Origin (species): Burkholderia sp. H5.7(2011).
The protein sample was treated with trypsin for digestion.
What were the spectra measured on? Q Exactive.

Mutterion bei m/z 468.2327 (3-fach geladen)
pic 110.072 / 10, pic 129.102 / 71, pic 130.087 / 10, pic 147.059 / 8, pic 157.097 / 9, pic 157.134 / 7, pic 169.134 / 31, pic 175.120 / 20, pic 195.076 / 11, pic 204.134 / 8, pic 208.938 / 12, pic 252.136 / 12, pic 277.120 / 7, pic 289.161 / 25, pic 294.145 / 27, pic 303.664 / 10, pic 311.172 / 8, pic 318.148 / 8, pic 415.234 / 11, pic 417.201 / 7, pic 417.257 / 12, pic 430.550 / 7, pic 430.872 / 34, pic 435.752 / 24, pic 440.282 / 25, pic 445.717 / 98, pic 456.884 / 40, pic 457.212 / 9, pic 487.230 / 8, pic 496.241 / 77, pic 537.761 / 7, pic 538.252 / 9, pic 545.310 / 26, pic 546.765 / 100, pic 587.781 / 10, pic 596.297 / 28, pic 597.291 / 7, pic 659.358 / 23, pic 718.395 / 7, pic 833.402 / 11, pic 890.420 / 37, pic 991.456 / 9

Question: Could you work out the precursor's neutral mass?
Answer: 1401.676 Da, which is the difference m/z − 1.00728 multiplied by 3.

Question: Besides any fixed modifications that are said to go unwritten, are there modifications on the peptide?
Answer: Yes, report propionamide on C7.

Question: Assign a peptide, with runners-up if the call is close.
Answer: NPVTTGC(pam)NQKNR
Estimated probability: 90%

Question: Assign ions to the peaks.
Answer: 175.120: y1; 195.076: b2-NH3; 289.161: y2; 294.145: b3-NH3; 311.172: b3; 417.201: y6²⁺; 417.257: y3; 445.717: y7²⁺; 487.230: y8-H2O²⁺; 496.241: y8²⁺; 537.761: y9-H2O²⁺; 538.252: y9-NH3²⁺; 545.310: y4; 546.765: y9²⁺; 587.781: y10-NH3²⁺; 596.297: y10²⁺; 659.358: y5; 833.402: y6; 890.420: y7

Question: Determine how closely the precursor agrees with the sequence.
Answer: The calculated m/z is 468.2334, so the error is -1.4 ppm.

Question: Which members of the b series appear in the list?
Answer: b3.

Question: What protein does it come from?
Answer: Membrane protein (VL15_26790, A0A0J5WMJ2, Burkholderia cepacia), residues 181 to 192 (shared; other genes: 6).